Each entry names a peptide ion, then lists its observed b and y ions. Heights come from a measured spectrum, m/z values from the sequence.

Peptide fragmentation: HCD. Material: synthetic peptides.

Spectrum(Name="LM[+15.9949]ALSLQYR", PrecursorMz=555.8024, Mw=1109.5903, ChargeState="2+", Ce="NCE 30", productMz=[175.119, 261.127, 332.164, 338.182, 445.248, 466.241, 499.260, 579.325, 666.357, 779.441, 850.478, 997.514], RelativeIntensity=[3, 23, 25, 4, 2, 6, 5, 8, 43, 30, 100, 6], ion=["y1", "b2", "b3", "y2", "b4", "y3", "y8(2+)", "y4", "y5", "y6", "y7", "y8"])

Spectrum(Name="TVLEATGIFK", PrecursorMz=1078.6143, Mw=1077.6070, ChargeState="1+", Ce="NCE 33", productMz=[147.113, 201.123, 294.181, 314.207, 407.265, 443.250, 464.287, 514.287, 565.334, 615.335, 636.372, 672.356, 765.414, 785.440, 878.498, 932.509, 977.567], RelativeIntensity=[11, 38, 74, 33, 21, 47, 98, 26, 100, 17, 91, 67, 37, 31, 41, 8, 5], ion=["y1", "b2", "y2", "b3", "y3", "b4", "y4", "b5", "y5", "b6", "y6", "b7", "y7", "b8", "y8", "b9", "y9"])

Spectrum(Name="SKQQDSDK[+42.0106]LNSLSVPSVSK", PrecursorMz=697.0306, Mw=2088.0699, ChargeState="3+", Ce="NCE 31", productMz=[147.113, 216.134, 234.145, 333.213, 344.193, 420.245, 452.261, 472.251, 480.225, 517.298, 536.767, 587.278, 593.789, 616.366, 637.305, 703.398, 789.337, 816.483, 903.515, 959.443, 1001.526, 1017.557, 1072.527, 1186.570], RelativeIntensity=[6, 13, 11, 2, 3, 2, 2, 2, 9, 100, 3, 8, 2, 19, 8, 70, 11, 22, 22, 23, 5, 20, 13, 2], ion=["y1", "b2", "y2", "y3", "b3", "y4", "y9(2+)", "b4", "b8(2+)", "y5", "b9(2+)", "b5", "b10(2+)", "y6", "b11(2+)", "y7", "b7", "y8", "y9", "b8", "y18(2+)", "y10", "b9", "b10"])

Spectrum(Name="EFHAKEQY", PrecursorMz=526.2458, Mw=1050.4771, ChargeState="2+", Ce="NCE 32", productMz=[182.081, 277.118, 307.158, 310.140, 371.680, 388.190, 414.177, 435.709, 461.725, 485.214, 567.277, 613.309, 638.314, 742.352, 775.373, 870.410], RelativeIntensity=[38, 3, 3, 7, 4, 100, 36, 21, 17, 15, 23, 6, 48, 8, 34, 8], ion=["y1", "b2", "b5(2+)", "y2", "b6(2+)", "y6(2+)", "b3", "b7(2+)", "y7(2+)", "b4", "y4", "b5", "y5", "b6", "y6", "b7"])

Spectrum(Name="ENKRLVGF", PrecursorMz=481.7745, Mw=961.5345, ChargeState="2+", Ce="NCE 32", productMz=[166.086, 223.108, 244.093, 321.190, 322.176, 360.232, 370.724, 399.235, 417.253, 528.289, 591.361, 641.373, 719.456, 740.441, 797.463, 833.499], RelativeIntensity=[100, 67, 3, 2, 5, 5, 3, 28, 28, 10, 21, 10, 31, 20, 16, 7], ion=["y1", "y2", "b2", "b5(2+)", "y3", "y6(2+)", "b6(2+)", "b7(2+)", "y7(2+)", "b4", "y5", "b5", "y6", "b6", "b7", "y7"])

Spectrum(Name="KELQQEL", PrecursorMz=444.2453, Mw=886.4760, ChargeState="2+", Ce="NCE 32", productMz=[132.102, 250.147, 258.145, 261.145, 314.177, 371.229, 378.698, 499.287, 627.346, 756.389], RelativeIntensity=[100, 21, 16, 7, 4, 49, 4, 38, 38, 28], ion=["y1", "b4(2+)", "b2", "y2", "b5(2+)", "b3", "b6(2+)", "b4", "b5", "b6"])

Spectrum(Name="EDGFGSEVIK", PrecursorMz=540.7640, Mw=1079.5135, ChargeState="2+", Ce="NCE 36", productMz=[147.113, 245.077, 260.197, 302.098, 359.265, 390.219, 488.308, 575.340, 593.220, 632.361, 779.430, 836.451, 951.478], RelativeIntensity=[43, 8, 43, 6, 13, 3, 7, 14, 2, 100, 10, 18, 4], ion=["y1", "b2", "y2", "b3", "y3", "y7(2+)", "y4", "y5", "b6", "y6", "y7", "y8", "y9"])

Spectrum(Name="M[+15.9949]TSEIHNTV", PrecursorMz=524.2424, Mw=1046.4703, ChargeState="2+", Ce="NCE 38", productMz=[110.071, 118.086, 219.134, 249.090, 333.177, 336.122, 358.158, 465.165, 470.236, 578.249, 583.320, 712.362, 715.308, 799.394, 900.442], RelativeIntensity=[100, 13, 21, 39, 4, 5, 2, 4, 55, 19, 15, 8, 2, 25, 5], ion=["immonium H", "y1", "y2", "b2", "y3", "b3", "b6(2+)", "b4", "y4", "b5", "y5", "y6", "b6", "y7", "y8"])

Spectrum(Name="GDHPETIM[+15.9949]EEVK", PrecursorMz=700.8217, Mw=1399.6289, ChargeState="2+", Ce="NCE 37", productMz=[147.113, 173.056, 246.181, 310.115, 375.224, 375.674, 407.167, 449.192, 504.266, 513.714, 536.210, 546.268, 614.798, 637.258, 651.302, 750.342, 865.434, 897.377, 994.476, 1026.420, 1091.529, 1155.462], RelativeIntensity=[51, 2, 43, 100, 9, 2, 3, 3, 10, 2, 10, 6, 2, 13, 12, 24, 10, 10, 7, 10, 31, 8], ion=["y1", "b2", "y2", "b3", "y3", "b7(2+)", "b4", "b8(2+)", "y4", "b9(2+)", "b5", "y9(2+)", "y10(2+)", "b6", "y5", "b7", "y7", "b8", "y8", "b9", "y9", "b10"])

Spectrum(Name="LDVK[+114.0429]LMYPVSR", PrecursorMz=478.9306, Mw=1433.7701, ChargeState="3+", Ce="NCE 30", productMz=[175.119, 229.118, 229.640, 262.151, 311.171, 328.187, 342.208, 361.219, 458.272, 554.303, 570.325, 603.837, 621.336, 683.409, 752.376, 814.449, 865.460, 977.512], RelativeIntensity=[4, 7, 30, 7, 4, 1, 2, 15, 100, 2, 4, 1, 26, 8, 8, 14, 5, 2], ion=["y1", "b2", "y4(2+)", "y2", "y5(2+)", "b3", "b5(2+)", "y3", "y4", "y8(2+)", "b4", "y9(2+)", "y5", "b5", "y6", "b6", "y7", "b7"])

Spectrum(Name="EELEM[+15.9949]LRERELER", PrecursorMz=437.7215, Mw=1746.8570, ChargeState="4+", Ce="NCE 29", productMz=[175.119, 259.092, 329.849, 351.698, 367.544, 416.220, 416.556, 459.570, 497.265, 540.279], RelativeIntensity=[4, 2, 2, 5, 6, 2, 29, 99, 100, 12], ion=["y1", "b2", "y7(3+)", "y5(2+)", "y8(3+)", "y6(2+)", "y9(3+)", "y10(3+)", "y11(3+)", "y12(3+)"])

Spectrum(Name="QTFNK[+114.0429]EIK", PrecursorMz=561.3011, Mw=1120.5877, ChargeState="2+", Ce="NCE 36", productMz=[147.113, 260.197, 389.239, 631.377, 745.420, 892.489, 975.489, 993.536], RelativeIntensity=[100, 54, 36, 45, 44, 54, 7, 21], ion=["y1", "y2", "y3", "y4", "y5", "y6", "b7", "y7"])